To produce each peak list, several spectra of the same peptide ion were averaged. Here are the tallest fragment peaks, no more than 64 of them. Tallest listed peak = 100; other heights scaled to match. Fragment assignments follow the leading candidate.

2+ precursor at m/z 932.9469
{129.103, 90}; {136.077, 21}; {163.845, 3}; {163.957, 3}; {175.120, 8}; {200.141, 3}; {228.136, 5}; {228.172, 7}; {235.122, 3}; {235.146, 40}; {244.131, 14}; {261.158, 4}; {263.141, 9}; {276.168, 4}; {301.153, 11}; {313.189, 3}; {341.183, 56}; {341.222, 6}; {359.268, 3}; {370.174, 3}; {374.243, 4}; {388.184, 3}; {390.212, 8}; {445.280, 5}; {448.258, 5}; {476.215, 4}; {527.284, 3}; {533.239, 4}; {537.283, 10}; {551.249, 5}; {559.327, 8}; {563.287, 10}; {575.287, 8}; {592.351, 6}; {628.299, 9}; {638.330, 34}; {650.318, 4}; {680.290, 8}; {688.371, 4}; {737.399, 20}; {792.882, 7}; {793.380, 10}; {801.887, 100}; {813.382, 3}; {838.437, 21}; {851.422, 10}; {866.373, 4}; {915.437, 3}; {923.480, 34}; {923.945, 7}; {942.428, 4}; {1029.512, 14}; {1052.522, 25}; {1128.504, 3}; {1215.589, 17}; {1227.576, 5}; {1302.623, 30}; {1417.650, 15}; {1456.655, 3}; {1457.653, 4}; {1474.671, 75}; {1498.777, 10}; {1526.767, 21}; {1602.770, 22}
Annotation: 175.120 y1 +R | 276.168 y2 +T | 390.212 y3 +N | 537.283 y4 +F | 638.330 y5 +T | 737.399 y6 +V | 923.480 y7 +W | 1052.522 y8 +E | 1215.589 y9 +Y | 1302.623 y10 +S | 1417.650 y11 +D | 1474.671 y12 +G | 1602.770 y13 +K | 801.887 y13^2 | 851.422 y14^2 +V | 263.141 b2 +YV | 448.258 b4 +KG | 563.287 b5 +D | 650.318 b6 +S | 813.382 b7 +Y | 942.428 b8 +E | 1128.504 b9 +W | 1227.576 b10 +V | 1456.655 y12-H2O | 792.882 y13-H2O^2 | 793.380 y13-NH3^2 | 235.146 a2 | 923.945 p-H2O^2 | 228.172 VK internal | 301.153 KGD internal | 388.184 KGDS internal | 136.077 immonium Y | 1457.653 y12-H2O M+1
Interpretation: YVKGDSYEWVTFNTR (firm, 99%)
Mods: none
Elemental formula: C86H121N21O26
Calculated monoisotopic mass: 1863.8792 Da
Backbone bonds with an ion: 14 of 14
Order not fixed by the main ion series: none

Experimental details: Biological source: Escherichia coli. The experiment used HCD for fragmentation.